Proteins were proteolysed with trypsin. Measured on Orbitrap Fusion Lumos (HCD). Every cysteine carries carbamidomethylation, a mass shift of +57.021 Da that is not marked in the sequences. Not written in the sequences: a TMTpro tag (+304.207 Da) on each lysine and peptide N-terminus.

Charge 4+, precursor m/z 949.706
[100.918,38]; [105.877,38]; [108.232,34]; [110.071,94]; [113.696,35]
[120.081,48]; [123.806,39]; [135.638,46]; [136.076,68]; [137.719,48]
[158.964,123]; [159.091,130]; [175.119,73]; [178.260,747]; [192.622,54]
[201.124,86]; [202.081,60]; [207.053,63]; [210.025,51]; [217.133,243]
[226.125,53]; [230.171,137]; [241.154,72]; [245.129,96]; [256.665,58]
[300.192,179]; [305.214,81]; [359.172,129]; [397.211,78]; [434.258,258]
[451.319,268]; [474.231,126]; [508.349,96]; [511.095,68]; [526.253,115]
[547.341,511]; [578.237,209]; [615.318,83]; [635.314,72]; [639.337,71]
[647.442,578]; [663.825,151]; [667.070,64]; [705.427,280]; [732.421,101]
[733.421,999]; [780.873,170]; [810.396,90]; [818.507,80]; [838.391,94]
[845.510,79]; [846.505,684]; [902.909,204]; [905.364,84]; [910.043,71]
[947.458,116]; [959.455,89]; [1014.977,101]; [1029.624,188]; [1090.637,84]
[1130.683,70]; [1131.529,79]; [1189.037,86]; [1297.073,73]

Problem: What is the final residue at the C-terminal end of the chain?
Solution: Residue: arginine (R).

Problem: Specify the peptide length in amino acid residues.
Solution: Number of residues: 27.

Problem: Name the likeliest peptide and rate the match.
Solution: ELWIPFNSEDSQQLEDAYGSGKDCNER
Assignment confidence: near certain
Next best: -

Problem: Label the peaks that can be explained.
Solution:
imm(F) 120.081
imm(Y) 136.076
imm(W) 159.091
y1 175.119
internal NS 202.081
internal PF-28 217.133
internal PF 245.129
intact tag 305.214
internal PFN 359.172
b1 434.258
b2 547.341
y4 578.237
y8^2 635.314
y9^2 663.825
a3 705.427
b3 733.421
y11^2 780.873
a4 818.507
y12^2 838.391
b4 846.505
y13^2 902.909
y14^2 959.455
y15-17^2 1014.977
b6 1090.637

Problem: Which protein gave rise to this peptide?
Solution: Triacylglycerol hydrolase DDHD2 (Ddhd2, Q80Y98), residues 54 to 80.

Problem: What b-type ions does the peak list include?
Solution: b1, b2, b3, b4 and b6.

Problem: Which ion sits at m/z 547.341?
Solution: The peak at m/z 547.341 is the ion b2, which here means the first 2 residues (EL), charge 1+.